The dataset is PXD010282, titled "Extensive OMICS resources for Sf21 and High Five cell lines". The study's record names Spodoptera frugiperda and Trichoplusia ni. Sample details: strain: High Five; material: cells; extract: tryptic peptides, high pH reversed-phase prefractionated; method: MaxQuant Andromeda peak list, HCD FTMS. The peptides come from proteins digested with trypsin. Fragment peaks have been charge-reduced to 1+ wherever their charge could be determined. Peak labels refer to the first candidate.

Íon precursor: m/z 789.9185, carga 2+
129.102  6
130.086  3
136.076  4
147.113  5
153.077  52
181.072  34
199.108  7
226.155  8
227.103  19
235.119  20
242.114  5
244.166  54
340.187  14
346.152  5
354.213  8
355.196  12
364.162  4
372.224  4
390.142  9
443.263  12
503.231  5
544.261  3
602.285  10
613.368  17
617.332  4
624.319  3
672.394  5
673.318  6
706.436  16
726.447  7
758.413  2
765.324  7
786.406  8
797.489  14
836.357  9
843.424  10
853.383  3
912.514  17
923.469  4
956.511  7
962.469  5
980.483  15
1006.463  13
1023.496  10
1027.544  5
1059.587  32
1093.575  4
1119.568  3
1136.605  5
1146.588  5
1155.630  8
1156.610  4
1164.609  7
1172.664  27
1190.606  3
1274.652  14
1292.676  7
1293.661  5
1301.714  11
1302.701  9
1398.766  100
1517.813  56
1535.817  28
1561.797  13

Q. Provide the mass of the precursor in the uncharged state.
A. It is 1577.822 Da, since (m/z − 1.00728) × 2 gives that value.

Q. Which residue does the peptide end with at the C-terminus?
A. K (lysine).

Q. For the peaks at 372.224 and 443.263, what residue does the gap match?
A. A residue mass of 71.037, that of alanine (A), matches the observed gap of 71.039.

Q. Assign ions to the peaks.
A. 129.10 = y1-18 | 130.09 = y1-17 | 147.11 = y1 | 153.08 = a1 | 181.07 = b1 | 199.11 = internal PE-28 | 226.16 = y2-18 | 227.10 = internal PE | 244.17 = y2 | 340.19 = internal PEL | 354.21 = y3-18 | 355.20 = y3-17 | 372.22 = y3 | 443.26 = y4 | 602.29 = internal PELFD | 613.37 = y6 | 673.32 = internal PELFDA | 726.45 = y7 | 797.49 = y8 | 853.38 = b7 | 912.51 = y9 | 1023.50 = b9 | 1059.59 = y10 | 1172.66 = y11 | 1301.71 = y12 | 1398.77 = y13

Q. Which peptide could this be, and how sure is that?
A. [+43.0058]-HPELFDALGIAQPK, fairly high, 90%